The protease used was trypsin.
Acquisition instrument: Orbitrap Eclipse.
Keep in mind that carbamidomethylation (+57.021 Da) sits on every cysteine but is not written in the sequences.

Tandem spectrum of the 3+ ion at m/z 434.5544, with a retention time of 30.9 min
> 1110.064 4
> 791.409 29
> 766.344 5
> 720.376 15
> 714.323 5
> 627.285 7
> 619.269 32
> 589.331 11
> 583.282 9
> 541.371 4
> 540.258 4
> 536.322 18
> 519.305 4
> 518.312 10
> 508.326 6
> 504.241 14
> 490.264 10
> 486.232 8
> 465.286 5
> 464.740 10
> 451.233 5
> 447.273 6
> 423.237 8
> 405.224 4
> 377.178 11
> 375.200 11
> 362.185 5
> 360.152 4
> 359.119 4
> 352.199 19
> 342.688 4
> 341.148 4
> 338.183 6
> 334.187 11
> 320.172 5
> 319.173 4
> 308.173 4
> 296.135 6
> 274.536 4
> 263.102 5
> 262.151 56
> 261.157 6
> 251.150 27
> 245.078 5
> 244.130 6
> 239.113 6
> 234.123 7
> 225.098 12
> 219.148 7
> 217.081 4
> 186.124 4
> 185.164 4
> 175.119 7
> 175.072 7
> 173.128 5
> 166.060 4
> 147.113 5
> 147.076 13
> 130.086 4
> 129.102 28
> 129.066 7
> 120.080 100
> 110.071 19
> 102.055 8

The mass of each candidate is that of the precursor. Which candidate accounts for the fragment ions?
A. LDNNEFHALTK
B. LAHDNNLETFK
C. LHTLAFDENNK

Candidate C. The b and y ion matches total 2 for A, 1 for B and 10 for C.

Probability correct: 0.99
Matched peaks: 102.06 (imm. E) | 110.07 (imm. H) | 120.08 (imm. F) | 129.10 (y1-H2O+) | 130.09 (y1-NH3+) | 147.11 (y1+) | 217.08 (int(DE-CO)) | 239.11 (int(HT)) | 244.13 (y2-NH3+) | 245.08 (int(DE)) | 251.15 (b2+) | 261.16 (y2+) | 263.10 (int(FD)) | 334.19 (b3-H2O+) | 352.20 (b3+) | 359.12 (int(DEN)) | 375.20 (y3+) | 423.24 (int(HTLA)) | 447.27 (b4-H2O+) | 465.29 (b4+) | 486.23 (y4-H2O+) | 504.24 (y4+) | 508.33 (a5+) | 518.31 (b5-H2O+) | 536.32 (b5+) | 619.27 (y5+) | 766.34 (y6+)